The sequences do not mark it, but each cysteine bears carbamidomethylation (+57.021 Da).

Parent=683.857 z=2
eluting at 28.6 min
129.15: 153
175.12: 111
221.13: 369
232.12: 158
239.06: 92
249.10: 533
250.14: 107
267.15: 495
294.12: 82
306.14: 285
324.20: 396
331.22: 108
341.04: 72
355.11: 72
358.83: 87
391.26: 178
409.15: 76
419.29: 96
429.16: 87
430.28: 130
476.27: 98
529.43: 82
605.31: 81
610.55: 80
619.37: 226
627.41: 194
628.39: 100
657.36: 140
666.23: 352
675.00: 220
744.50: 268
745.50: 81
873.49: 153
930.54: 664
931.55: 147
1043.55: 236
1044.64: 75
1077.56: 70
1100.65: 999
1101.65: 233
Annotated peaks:
mz,ion
175.12,y1 +R
232.12,y2 +G
331.22,y3 +V
430.28,y4 +V
529.43,y5 +V
657.36,y6 +Q
744.50,y7 +S
873.49,y8 +E
930.54,y9 +G
1043.55,y10 +L
1100.65,y11 +G
619.37,y12²⁺ +H
267.15,b2 +EH
324.20,b3 +G
610.55,y12-H2O²⁺
249.10,b2-H2O
306.14,b3-H2O
419.29,b4-H2O
476.27,b5-H2O
605.31,b6-H2O
239.06,a2
409.15,a4
675.00,precursor-H2O²⁺
745.50,y7 isotope
931.55,y9 isotope
1044.64,y10 isotope
1101.65,y11 isotope
Possible sequences: {"EHGLGESQVVVGR": "99%"}
Modified residues: none
Formula: C57H95N19O20
Monoisotopic mass: 1365.7001 Da
Bond coverage: 12 of 12
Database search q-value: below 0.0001
Protein: Phosphoglucomutase/phosphomannomutase (MSMEG_1695, A0QT33)
Location: 76-88
Precursor neutral mass: 1365.699 Da

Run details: The biological source of the sample is Mycolicibacterium smegmatis. Proteins were digested with trypsin. Data were collected on Orbitrap Fusion. Expect fragment mass errors of up to 0.5 m/z.